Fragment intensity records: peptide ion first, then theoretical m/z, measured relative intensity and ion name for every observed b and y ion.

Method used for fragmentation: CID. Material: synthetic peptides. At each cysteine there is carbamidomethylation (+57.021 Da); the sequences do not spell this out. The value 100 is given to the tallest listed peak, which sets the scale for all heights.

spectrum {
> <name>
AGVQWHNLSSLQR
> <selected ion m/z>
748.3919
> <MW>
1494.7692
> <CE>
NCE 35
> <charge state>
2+
228.13	4 = b3
303.18	4 = y2
340.17	1 = b6^2
352.21	1 = y6^2
356.19	5 = b4
397.19	1 = b7^2
409.23	1 = y7^2
416.26	4 = y3
477.76	8 = y8^2
497.25	7 = b9^2
503.29	17 = y4
542.27	10 = b5
570.80	12 = y9^2
590.33	37 = y5
597.31	1 = b11^2
634.83	10 = y10^2
661.34	4 = b12^2
679.33	26 = b6
684.36	17 = y11^2
703.41	27 = y6
712.87	9 = y12^2
793.37	14 = b7
817.45	69 = y7
906.46	20 = b8
954.51	100 = y8
993.49	11 = b9
1080.52	3 = b10
1140.59	49 = y9
1193.61	4 = b11
1268.65	4 = y10
1321.66	7 = b12
1367.72	1 = y11
1424.74	1 = y12
}

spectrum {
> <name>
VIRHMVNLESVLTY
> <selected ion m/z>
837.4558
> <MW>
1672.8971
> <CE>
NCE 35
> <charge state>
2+
283.13	2 = y2
369.26	2 = b3
396.21	3 = y3
425.74	2 = b7^2
482.28	4 = b8^2
495.28	1 = y4
506.32	1 = b4
546.80	13 = b9^2
590.32	25 = b10^2
637.36	5 = b5
639.85	37 = b11^2
653.33	1 = y11^2
696.40	88 = b12^2
711.36	3 = y6
731.38	1 = y12^2
736.43	11 = b6
746.92	100 = b13^2
787.92	1 = y13^2
824.44	1 = y7
850.47	5 = b7
938.48	1 = y8
963.56	10 = b8
1037.55	1 = y9
1092.60	15 = b9
1168.59	1 = y10
1179.63	5 = b10
1278.70	22 = b11
1305.65	2 = y11
1391.78	7 = b12
1461.75	1 = y12
1492.83	1 = b13
}

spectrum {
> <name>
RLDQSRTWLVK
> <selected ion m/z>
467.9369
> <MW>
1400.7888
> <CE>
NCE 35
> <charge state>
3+
147.11	9 = y1
180.14	1 = y3^2
193.11	1 = b3^2
246.18	5 = y2
257.14	1 = b4^2
270.19	1 = b2
273.18	1 = y4^2
300.66	1 = b5^2
359.27	1 = y3
378.71	2 = b6^2
385.22	27 = b3
401.75	1 = y6^2
429.23	2 = b7^2
445.27	2 = y7^2
509.30	26 = y8^2
513.28	3 = b4
522.27	25 = b8^2
545.34	1 = y4
566.81	2 = y9^2
578.81	78 = b9^2
600.31	1 = b5
623.35	2 = y10^2
628.35	100 = b10^2
646.39	2 = y5
756.41	1 = b6
802.49	1 = y6
857.46	1 = b7
889.53	1 = y7
1017.58	1 = y8
1043.54	1 = b8
1132.61	1 = y9
1156.62	1 = b9
}

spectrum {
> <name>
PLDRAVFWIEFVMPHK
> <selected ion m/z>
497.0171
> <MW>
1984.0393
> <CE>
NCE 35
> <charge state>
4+
147.11	2 = y1
171.43	2 = y4^3
191.12	2 = y3^2
204.45	1 = y5^3
211.14	8 = b2
253.47	9 = y6^3
277.16	2 = b5^2
284.17	13 = y2
296.49	5 = y7^3
306.17	5 = y5^2
326.17	15 = b3
326.69	15 = b6^2
334.18	11 = y8^3
379.70	38 = y6^2
381.22	43 = y3
396.21	5 = y9^3
400.23	16 = b7^2
444.23	14 = y7^2
445.23	13 = y10^3
478.25	85 = y11^3
512.26	39 = y4
549.81	24 = b9^2
553.31	7 = b5
592.31	15 = y14^3
593.81	11 = y9^2
611.33	41 = y5
613.65	15 = b15^3
614.33	100 = b10^2
630.00	12 = y15^3
652.38	34 = b6
667.34	12 = y10^2
687.86	57 = b11^2
716.88	8 = y11^2
737.40	5 = b12^2
752.39	4 = y12^2
758.40	38 = y6
799.45	23 = b7
830.45	1 = y13^2
851.44	1 = b14^2
887.44	14 = y7
985.53	12 = b8
1000.53	1 = y8
1098.61	2 = b9
1227.65	2 = b10
1374.72	1 = b11
}

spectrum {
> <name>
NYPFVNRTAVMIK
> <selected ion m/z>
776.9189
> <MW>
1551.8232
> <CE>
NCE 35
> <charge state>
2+
260.20	3 = y2
278.11	2 = b2
375.17	2 = b3
391.24	9 = y3
446.23	5 = b7^2
490.31	4 = y4
516.31	3 = y9^2
522.23	1 = b4
532.27	5 = b9^2
561.34	3 = y5
581.80	8 = b10^2
621.30	7 = b5
638.37	100 = y11^2
647.32	11 = b11^2
662.39	7 = y6
703.87	9 = b12^2
719.90	11 = y12^2
735.35	23 = b6
818.49	3 = y7
891.45	4 = b7
932.53	6 = y8
992.49	6 = b8
1031.60	5 = y9
1063.53	8 = b9
1162.60	17 = b10
1178.67	3 = y10
1275.72	14 = y11
1293.64	16 = b11
1406.72	12 = b12
1438.79	1 = y12
}

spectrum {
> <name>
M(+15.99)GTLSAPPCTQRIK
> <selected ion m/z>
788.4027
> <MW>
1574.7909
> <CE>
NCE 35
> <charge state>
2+
260.20	1 = y2
306.11	3 = b3
416.30	2 = y3
419.20	1 = b4
451.75	1 = y7^2
500.27	6 = y8^2
506.23	2 = b5
535.79	5 = y9^2
544.36	4 = y4
577.27	5 = b6
579.31	4 = y10^2
635.85	5 = y11^2
645.40	4 = y5
658.81	2 = b12^2
674.32	2 = b7
686.37	5 = y12^2
715.35	18 = b13^2
771.37	8 = b8
805.43	2 = y6
902.49	8 = y7
931.40	2 = b9
999.54	100 = y8
1032.45	1 = b10
1070.58	15 = y9
1157.61	14 = y10
1160.51	1 = b11
1270.69	2 = y11
1316.61	2 = b12
1371.74	1 = y12
1428.76	1 = y13
1429.69	2 = b13
}

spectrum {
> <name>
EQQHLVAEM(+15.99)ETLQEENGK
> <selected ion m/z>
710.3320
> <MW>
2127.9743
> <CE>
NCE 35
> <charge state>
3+
204.13	4 = y2
224.11	1 = y4^2
258.11	4 = b2
262.12	1 = b4^2
318.18	25 = y3
352.66	5 = y6^2
368.19	2 = b6^2
386.17	3 = b3
403.71	5 = b7^2
409.21	8 = y7^2
447.22	39 = y4
459.73	17 = y8^2
523.23	5 = b4
524.25	8 = y9^2
541.75	26 = b9^2
576.26	90 = y5
597.77	48 = y10^2
606.27	52 = b10^2
636.31	14 = b5
656.80	100 = b11^2
662.29	31 = y11^2
704.32	10 = y6
735.38	48 = b6
747.34	10 = y13^2
777.37	83 = b13^2
803.89	3 = y14^2
806.42	28 = b7
817.41	80 = y7
841.89	49 = b14^2
906.41	60 = b15^2
918.45	72 = y8
935.46	27 = b8
936.44	19 = y16^2
1047.50	29 = y9
1082.49	10 = b9
1194.53	18 = y10
1211.54	9 = b10
1312.58	5 = b11
1323.57	2 = y11
1394.61	2 = y12
1425.67	4 = b12
1493.68	1 = y13
1553.73	1 = b13
}

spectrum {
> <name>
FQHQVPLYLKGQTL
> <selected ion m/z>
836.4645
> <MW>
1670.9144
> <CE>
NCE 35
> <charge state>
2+
233.15	1 = y2
276.13	1 = b2
361.21	1 = y3
413.19	6 = b3
418.23	1 = y4
425.73	1 = b7^2
468.28	1 = y8^2
507.26	1 = b8^2
541.25	17 = b4
546.32	14 = y5
566.34	1 = y10^2
627.85	1 = b10^2
630.37	1 = y11^2
640.32	67 = b5
656.36	2 = b11^2
659.41	10 = y6
698.90	72 = y12^2
720.39	24 = b12^2
737.37	2 = b6
770.92	20 = b13^2
822.47	8 = y7
850.46	6 = b7
935.56	2 = y8
1013.52	11 = b8
1032.61	100 = y9
1126.60	16 = b9
1131.68	19 = y10
1254.70	8 = b10
1259.74	7 = y11
1311.72	1 = b11
1396.79	5 = y12
1439.78	1 = b12
}

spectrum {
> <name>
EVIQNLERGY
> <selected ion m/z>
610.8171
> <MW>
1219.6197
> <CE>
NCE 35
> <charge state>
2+
182.08	6 = y1
229.12	18 = b2
239.10	27 = y2
319.17	1 = y5^2
342.20	9 = b3
376.19	1 = y6^2
395.20	67 = y3
440.22	24 = y7^2
470.26	10 = b4
491.77	43 = b8^2
496.76	85 = y8^2
520.28	45 = b9^2
524.25	94 = y4
546.30	2 = y9^2
584.30	11 = b5
637.33	46 = y5
697.39	15 = b6
751.37	100 = y6
826.43	14 = b7
879.43	67 = y7
982.53	26 = b8
992.52	37 = y8
1039.55	12 = b9
1091.58	1 = y9
}

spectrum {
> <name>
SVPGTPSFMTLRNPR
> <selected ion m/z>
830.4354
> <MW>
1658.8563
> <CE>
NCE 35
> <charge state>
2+
272.17	3 = y2
341.18	1 = b4
386.21	2 = y3
442.23	1 = b5
444.25	1 = y7^2
517.78	2 = y8^2
539.28	1 = b6
542.32	1 = y4
561.30	1 = y9^2
609.82	16 = y10^2
626.31	1 = b7
655.40	1 = y5
660.35	3 = y11^2
688.86	13 = y12^2
694.85	1 = b13^2
737.39	100 = y13^2
743.38	1 = b14^2
756.45	2 = y6
773.38	1 = b8
786.92	7 = y14^2
887.49	1 = y7
904.42	2 = b9
1005.47	1 = b10
1034.56	1 = y8
1118.56	1 = b11
1121.59	2 = y9
1218.64	9 = y10
1274.66	3 = b12
1319.69	1 = y11
1376.71	2 = y12
1388.70	5 = b13
1473.76	2 = y13
1485.75	2 = b14
}

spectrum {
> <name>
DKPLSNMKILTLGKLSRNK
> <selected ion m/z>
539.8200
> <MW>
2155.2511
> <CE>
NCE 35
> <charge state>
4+
168.77	1 = y4^3
171.09	1 = b3^2
209.13	10 = y3^2
244.13	10 = b2
249.16	1 = y6^3
261.16	2 = y2
268.17	1 = y7^3
271.15	1 = b5^2
305.50	1 = b8^3
309.19	6 = y5^2
328.17	3 = b6^2
339.55	2 = y9^3
341.18	2 = b3
343.19	2 = b9^3
373.24	3 = y6^2
377.24	3 = y10^3
393.69	3 = b7^2
401.75	8 = y7^2
414.93	4 = y11^3
417.26	4 = y3
452.26	9 = b12^3
454.27	6 = b4
457.63	5 = y12^3
457.74	5 = b8^2
458.29	8 = y8^2
471.27	7 = b13^3
501.31	46 = y13^3
504.29	22 = y4
513.97	15 = b14^3
514.28	15 = b9^2
551.66	4 = b15^3
565.36	16 = y10^2
568.34	13 = y15^3
580.67	7 = b16^3
606.03	22 = y16^3
617.37	17 = y5
621.35	8 = b11^2
621.90	32 = y11^2
632.71	100 = b17^3
655.34	7 = b6
670.72	22 = b18^3
677.89	30 = b12^2
685.95	10 = y12^2
706.40	7 = b13^2
745.47	15 = y6
751.47	6 = y13^2
770.45	5 = b14^2
786.38	4 = b7
802.49	6 = y7
808.49	4 = y14^2
826.99	4 = b15^2
852.00	29 = y15^2
870.51	2 = b16^2
908.55	6 = y16^2
914.48	3 = b8
915.57	2 = y8
948.56	1 = b17^2
1005.58	1 = b18^2
1016.62	1 = y9
1027.56	1 = b9
1129.71	1 = y10
1140.64	1 = b10
1241.69	1 = b11
1242.79	1 = y11
}